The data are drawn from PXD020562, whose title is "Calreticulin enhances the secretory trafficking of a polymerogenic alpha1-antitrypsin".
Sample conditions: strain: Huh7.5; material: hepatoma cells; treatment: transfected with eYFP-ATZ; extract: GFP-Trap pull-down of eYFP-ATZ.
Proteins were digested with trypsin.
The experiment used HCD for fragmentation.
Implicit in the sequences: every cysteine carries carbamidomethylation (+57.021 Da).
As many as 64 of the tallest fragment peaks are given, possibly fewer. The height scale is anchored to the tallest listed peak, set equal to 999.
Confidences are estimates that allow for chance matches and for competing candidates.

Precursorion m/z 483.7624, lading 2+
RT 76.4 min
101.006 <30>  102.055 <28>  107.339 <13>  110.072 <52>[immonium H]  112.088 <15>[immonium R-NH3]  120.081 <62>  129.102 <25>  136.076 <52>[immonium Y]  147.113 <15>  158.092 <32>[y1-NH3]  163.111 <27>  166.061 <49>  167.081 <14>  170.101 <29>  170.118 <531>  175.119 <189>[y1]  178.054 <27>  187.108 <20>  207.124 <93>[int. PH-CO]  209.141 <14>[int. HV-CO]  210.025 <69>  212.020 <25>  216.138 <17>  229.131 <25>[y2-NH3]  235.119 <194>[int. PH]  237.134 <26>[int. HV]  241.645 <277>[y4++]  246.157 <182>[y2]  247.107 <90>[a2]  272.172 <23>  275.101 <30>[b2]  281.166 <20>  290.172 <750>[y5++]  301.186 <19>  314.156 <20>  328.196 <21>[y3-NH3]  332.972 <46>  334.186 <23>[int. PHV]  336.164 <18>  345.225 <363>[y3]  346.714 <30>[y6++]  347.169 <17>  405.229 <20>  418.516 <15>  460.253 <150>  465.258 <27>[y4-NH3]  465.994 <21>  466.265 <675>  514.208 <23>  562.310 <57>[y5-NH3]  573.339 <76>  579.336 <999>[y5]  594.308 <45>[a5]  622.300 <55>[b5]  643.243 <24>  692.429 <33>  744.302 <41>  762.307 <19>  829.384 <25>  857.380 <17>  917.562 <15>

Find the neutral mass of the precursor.
That works out to 965.510 Da: (m/z − 1.00728) × 2.

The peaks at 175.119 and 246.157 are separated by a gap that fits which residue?
They sit 71.038 apart, and that matches alanine (A) (residue mass 71.037).

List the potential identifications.
(pyro)-QYLPHVAR (99%)

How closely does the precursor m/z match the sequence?
Calculated m/z 483.7614 implies an error of +2.0 ppm.

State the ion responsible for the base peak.
Peak m/z 579.336 -> y5: the last 5 residues (PHVAR), charge 1+.

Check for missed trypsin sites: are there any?
No missed cleavages.